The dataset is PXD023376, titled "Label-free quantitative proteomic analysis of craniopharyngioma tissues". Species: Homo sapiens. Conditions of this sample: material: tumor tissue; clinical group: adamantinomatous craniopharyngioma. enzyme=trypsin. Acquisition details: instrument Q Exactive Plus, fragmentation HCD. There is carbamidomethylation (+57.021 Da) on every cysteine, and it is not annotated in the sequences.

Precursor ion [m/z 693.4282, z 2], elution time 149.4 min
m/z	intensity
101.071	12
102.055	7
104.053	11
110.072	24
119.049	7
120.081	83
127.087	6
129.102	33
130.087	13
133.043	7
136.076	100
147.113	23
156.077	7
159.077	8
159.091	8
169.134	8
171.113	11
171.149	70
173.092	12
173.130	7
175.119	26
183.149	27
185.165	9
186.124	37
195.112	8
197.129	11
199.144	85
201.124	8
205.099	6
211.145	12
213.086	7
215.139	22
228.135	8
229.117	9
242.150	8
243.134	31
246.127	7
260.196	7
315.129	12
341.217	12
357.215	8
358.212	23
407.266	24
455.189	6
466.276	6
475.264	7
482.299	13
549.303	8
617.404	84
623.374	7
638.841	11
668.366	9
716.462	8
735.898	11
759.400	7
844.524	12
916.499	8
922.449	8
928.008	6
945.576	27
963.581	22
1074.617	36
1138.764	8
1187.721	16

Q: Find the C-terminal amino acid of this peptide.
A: Lysine (K).

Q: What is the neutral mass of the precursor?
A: Take the m/z, subtract 1.00728, multiply what remains by 2, and you get 1384.842 Da.

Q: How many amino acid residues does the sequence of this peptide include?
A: The peptide is 13 residues long.

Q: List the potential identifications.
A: VVIETGAVPIFIK
Estimated confidence: 0.90

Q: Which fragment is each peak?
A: 199.144: b2 | 617.404: y5 | 120.081: Imm-F | 171.149: a2 | 1074.617: y10 | 129.102: y1-H2O | 243.134: int. IE | 945.576: y9 | 183.149: int. PI-CO | 407.266: y3 | 358.212: int. PIF | 147.113: y1 | 215.139: int. IE-CO | 1187.721: y11 | 130.087: y1-NH3 | 211.145: int. PI | 844.524: y8 | 171.113: int. AV | 197.129: int. VP | 159.077: int. TG | 716.462: y6 | 228.135: int. GAV | 169.134: int. VP-CO | 102.055: Imm-E | 260.196: y2

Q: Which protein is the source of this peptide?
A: Importin subunit alpha-6 (KPNA5, O15131), residues 165 to 177.

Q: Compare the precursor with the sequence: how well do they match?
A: The computed m/z is 693.4238; the error is therefore +6.4 ppm.

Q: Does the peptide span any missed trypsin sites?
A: Count: 0.

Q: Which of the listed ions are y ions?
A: y1, y2, y3, y5, y6, y8, y9, y10 and y11.